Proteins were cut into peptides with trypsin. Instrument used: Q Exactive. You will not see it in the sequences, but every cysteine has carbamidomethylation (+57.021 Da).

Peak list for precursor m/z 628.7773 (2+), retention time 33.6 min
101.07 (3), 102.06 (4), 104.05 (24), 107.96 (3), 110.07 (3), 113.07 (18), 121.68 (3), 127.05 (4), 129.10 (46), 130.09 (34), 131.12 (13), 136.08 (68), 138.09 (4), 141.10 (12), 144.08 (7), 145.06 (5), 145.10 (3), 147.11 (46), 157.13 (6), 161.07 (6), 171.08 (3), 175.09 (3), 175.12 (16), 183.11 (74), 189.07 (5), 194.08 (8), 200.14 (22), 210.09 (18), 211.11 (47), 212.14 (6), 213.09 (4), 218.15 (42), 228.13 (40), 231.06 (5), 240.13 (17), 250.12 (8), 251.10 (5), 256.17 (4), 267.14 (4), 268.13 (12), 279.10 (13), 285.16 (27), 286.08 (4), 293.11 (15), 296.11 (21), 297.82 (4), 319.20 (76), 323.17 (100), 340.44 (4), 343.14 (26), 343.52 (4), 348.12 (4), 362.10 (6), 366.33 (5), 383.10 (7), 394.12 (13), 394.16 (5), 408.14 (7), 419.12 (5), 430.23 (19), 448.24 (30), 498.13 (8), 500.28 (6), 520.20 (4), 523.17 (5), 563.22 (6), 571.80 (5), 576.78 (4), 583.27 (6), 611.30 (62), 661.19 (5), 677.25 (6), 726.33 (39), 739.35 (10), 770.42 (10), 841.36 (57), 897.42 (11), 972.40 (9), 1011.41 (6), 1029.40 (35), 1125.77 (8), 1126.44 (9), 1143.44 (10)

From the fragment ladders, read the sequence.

The precursor's neutral mass is 1255.540 Da, given m/z 628.7773 and charge 2+.

Series: y; read from: C-terminus; start: water plus a proton (19.018):
y1 147.11: +128.09 = K
y2 218.15: +71.04 = A
y3 319.20: +101.05 = T
y4 448.24: +129.04 = E
y5 611.30: +163.06 = Y
y6 726.33: +115.03 = D
y7 841.36: +115.03 = D
y8 972.40: +131.04 = M
Final y -> MH+: 284.15 = a gap consistent with F + H, or Q + R

b ions, from the N-terminus, starting at a proton (1.007):
b2 228.13: +227.12 = a gap consistent with A + R, or L/I + N, or Q + V
b3 285.16: +57.03 = G

From these steps alone: <gap 227.12>GMDDYETAK.

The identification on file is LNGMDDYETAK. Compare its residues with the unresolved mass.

227.12 = LN (calculated 227.127)
Its calculated mass is 1255.539 Da, and the precursor gives 1255.540.

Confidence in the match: 0.99
Assignments:
* 102.06 = imm(E)
* 104.05 = imm(M)
* 129.10 = y1-H2O
* 130.09 = y1-NH3
* 136.08 = imm(Y)
* 147.11 = y1
* 161.07 = internal GM-CO
* 189.07 = internal GM
* 200.14 = a2
* 211.11 = b2-NH3
* 218.15 = y2
* 228.13 = b2
* 251.10 = internal DY-CO
* 267.14 = b3-H2O
* 268.13 = b3-NH3
* 279.10 = internal DY
* 285.16 = b3
* 293.11 = internal YE
* 319.20 = y3
* 362.10 = internal MDD
* 394.12 = internal DDY
* 408.14 = internal DYE
* 419.12 = internal GMDD
* 430.23 = y4-H2O
* 448.24 = y4
* 523.17 = internal DDYE
* 563.22 = y10-H2O^2
* 611.30 = y5
* 726.33 = y6
* 841.36 = y7
* 972.40 = y8
* 1011.41 = y9-H2O
* 1126.44 = y10-NH3